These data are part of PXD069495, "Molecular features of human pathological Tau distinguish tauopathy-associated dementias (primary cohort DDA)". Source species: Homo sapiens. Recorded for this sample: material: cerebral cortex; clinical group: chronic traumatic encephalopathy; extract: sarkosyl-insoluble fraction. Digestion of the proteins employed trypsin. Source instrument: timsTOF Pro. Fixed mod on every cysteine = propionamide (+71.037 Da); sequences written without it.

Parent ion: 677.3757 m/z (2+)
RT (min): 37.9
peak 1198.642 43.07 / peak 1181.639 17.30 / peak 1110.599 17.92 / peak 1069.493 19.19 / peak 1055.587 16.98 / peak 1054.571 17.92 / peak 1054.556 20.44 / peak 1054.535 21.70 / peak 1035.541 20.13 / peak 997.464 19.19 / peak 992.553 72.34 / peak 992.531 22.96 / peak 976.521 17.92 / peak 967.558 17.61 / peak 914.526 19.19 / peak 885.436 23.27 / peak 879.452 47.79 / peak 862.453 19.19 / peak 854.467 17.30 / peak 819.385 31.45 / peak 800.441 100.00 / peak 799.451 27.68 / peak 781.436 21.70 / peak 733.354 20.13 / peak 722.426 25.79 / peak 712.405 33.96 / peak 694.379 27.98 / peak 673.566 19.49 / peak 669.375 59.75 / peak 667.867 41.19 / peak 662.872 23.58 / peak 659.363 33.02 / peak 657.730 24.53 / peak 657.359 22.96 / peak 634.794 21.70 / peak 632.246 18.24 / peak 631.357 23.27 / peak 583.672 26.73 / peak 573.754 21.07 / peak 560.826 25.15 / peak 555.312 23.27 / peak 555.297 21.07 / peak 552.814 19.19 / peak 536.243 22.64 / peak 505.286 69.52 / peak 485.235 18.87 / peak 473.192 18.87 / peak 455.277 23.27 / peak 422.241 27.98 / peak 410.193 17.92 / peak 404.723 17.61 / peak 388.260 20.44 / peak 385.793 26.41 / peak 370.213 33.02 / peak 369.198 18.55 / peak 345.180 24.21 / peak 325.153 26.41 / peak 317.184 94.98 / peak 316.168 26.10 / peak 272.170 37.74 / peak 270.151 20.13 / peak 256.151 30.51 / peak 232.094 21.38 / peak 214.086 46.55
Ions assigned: 214.086 = b3-H2O+, 232.094 = b3+, 272.170 = y2+, 317.184 = a4+, 345.180 = b4+, 455.277 = internal IANR, 505.286 = y8++, 555.297 = y4+, 694.379 = y5-NH3+, 781.436 = b8-H2O+, 799.451 = b8+, 879.452 = b9-NH3+, 992.553 = y8-NH3+
What it could be:
#1 SSGIIANRPWPR (highly likely, 90%)
Molecular formula: C60H96N20O16
Cleavages seen: 4 of 11
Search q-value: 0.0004
Residues the ladder does not order: S1-G3, I5-R8, P9-W10, P11-R12